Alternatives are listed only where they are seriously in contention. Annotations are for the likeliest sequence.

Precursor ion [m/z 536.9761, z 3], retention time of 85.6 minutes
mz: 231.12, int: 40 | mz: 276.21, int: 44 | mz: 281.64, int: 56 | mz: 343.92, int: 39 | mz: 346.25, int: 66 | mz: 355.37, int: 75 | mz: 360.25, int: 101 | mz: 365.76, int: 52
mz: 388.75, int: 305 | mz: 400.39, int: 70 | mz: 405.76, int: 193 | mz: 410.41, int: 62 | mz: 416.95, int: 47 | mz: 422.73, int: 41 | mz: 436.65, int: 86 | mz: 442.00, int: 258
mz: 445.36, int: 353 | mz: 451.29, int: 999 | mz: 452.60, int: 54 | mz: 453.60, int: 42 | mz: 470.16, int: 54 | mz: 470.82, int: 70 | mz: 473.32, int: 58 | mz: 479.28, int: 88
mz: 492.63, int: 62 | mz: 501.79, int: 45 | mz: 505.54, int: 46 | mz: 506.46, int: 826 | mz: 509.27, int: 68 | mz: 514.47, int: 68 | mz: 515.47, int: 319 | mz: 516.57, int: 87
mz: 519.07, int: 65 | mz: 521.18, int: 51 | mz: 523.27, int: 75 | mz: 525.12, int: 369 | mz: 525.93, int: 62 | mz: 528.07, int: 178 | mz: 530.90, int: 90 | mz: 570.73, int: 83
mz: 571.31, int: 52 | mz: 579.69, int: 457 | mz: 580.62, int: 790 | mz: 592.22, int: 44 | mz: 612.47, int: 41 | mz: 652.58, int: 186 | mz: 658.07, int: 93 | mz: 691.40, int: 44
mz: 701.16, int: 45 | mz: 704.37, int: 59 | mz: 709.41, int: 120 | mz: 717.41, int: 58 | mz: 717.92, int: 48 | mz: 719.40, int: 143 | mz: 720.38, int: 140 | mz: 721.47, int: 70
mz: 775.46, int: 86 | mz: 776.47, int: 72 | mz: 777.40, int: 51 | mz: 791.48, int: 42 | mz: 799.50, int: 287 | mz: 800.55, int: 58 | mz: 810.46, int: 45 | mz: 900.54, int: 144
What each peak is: 405.76 [y4^2], 442.00 [b5-H2O^2], 451.29 [y1], 479.28 [y5^2], 506.46 [b6-H2O^2], 515.47 [b6^2], 579.69 [b7^2], 691.40 [y3-H2O], 709.41 [y3], 799.50 [b4], 800.55 [b4 isotope], 810.46 [y4], 900.54 [b5]
Call: (tmtpro)-YLAFTEEK(tmtpro)
ID confidence: 0.99
Molecular formula: C63[13C]14H119N11[15N]4O21; Error: +0.5 ppm; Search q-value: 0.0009

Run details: The sample was taken from Mus musculus. Experimental condition: material: retina; mixed conditions: nine mouse strains at 4, 12 and 18 months, both sexes, plus pooled carrier channel. The digestion used trypsin. The measurements used Orbitrap Eclipse as the mass spectrometer and CID for fragmentation. Fragment tolerance: 0.5 m/z.